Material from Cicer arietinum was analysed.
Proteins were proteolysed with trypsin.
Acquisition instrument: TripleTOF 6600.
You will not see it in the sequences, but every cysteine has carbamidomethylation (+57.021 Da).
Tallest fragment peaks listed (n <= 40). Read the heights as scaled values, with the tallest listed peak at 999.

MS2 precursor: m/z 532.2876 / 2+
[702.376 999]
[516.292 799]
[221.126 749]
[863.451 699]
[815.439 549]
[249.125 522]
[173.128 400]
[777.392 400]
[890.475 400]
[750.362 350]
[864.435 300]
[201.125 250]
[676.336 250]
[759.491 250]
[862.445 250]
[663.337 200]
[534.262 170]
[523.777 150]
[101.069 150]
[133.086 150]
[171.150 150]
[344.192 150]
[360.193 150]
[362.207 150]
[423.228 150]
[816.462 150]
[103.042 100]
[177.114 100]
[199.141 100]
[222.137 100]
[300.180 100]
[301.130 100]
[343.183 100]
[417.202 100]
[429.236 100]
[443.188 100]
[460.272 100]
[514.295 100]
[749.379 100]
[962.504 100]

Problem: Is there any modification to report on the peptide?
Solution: No reportable modification.

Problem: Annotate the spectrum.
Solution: 360.193 = y3 +ANR | 516.292 = y5 +GV | 702.376 = y6 +W | 815.439 = y7 +L | 962.504 = y8 +F | 249.125 = b2 +TF | 362.207 = b3 +L | 344.192 = b3-H2O | 221.126 = a2 | 523.777 = precursor-NH3^2+

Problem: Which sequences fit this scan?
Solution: {"TFLWGVANR": "99%"}